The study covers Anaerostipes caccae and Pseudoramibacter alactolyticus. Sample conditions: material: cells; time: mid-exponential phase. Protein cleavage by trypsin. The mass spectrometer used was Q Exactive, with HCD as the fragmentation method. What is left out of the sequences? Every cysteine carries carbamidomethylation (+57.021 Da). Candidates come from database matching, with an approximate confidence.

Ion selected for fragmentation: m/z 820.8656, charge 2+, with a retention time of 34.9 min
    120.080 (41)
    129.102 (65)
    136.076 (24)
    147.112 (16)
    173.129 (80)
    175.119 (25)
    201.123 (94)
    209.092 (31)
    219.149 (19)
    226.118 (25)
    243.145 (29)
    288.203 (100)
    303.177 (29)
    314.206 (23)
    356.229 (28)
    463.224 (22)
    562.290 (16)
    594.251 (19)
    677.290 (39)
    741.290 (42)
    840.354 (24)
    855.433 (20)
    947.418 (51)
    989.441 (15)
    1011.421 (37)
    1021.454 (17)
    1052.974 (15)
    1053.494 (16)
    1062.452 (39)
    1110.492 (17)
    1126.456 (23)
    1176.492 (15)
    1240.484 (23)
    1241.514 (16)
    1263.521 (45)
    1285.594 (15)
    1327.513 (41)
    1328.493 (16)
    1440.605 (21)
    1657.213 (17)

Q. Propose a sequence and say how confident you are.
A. SILSNDGNVM[+15.9949]CMGAR
Match confidence: 0.95

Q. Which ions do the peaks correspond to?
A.
y1+: 175.119
y3+: 303.177
y5+: 594.251
y6+: 741.290
y7+: 840.354
y9+: 1011.421
y10+: 1126.456
y11+: 1240.484
y12+: 1327.513
y13+: 1440.605
b2+: 201.123
b3+: 314.206
y6-CH4SO+: 677.290
y9-CH4SO+: 947.418
y10-CH4SO+: 1062.452
y11-CH4SO+: 1176.492
y12-CH4SO+: 1263.521
a2+: 173.129

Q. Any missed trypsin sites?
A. Missed sites: 0.

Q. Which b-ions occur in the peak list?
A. b2 and b3.

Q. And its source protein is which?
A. Ribose-5-phosphate isomerase B (rpiB, B0MG79, Anaerostipes caccae), residues 95 to 109.

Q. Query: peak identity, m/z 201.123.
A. The ion b2+ gives the peak at m/z 201.123; it corresponds to the first 2 residues (SI), charge 1+.